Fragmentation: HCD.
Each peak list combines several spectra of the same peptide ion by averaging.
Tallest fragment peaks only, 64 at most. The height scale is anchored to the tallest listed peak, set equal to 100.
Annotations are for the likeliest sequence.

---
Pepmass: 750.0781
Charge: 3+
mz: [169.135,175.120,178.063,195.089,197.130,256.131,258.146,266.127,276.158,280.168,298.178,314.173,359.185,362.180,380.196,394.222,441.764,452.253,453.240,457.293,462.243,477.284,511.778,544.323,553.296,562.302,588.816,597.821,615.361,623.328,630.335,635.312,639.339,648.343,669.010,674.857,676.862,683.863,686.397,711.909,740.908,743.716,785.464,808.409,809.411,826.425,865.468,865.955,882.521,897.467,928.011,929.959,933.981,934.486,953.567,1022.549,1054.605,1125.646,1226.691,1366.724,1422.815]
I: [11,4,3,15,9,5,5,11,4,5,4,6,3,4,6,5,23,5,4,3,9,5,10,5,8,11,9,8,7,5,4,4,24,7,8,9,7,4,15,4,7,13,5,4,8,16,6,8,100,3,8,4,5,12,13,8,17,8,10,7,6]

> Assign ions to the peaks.
internal PV-CO (169.14), y1 (175.12), b2 (195.09), internal PV (197.13), b3 (266.13), internal PVT-H2O (280.17), internal PVT (298.18), internal PYT (362.18), b4 (394.22), y9++ (441.76), b9-H2O++ (453.24), y4 (457.29), b9++ (462.24), y10++ (477.28), b10++ (511.78), y5 (544.32), b11-H2O++ (553.30), b11++ (562.30), b12-H2O++ (588.82), b12++ (597.82), y6 (615.36), b13-H2O++ (639.34), b13++ (648.34), b14-H2O++ (674.86), b14++ (683.86), y7 (686.40), y15++ (711.91), y8 (785.46), b8-H2O (808.41), b8 (826.43), y9 (882.52), y19++ (928.01), y10 (953.57), b10 (1022.55), y11 (1054.61), y12 (1125.65), y13 (1226.69), b14 (1366.72), y15 (1422.82)

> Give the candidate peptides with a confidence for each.
GHAKPYTAPVTATAPVAASGPKR (almost certain)

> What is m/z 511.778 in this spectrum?
Ion b10++ is the peak at m/z 511.778: the first 10 residues (GHAKPYTAPV), charge 2+.

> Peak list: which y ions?
y1, y4, y5, y6, y7, y8, y9, y10, y11, y12, y13, y15 and y19.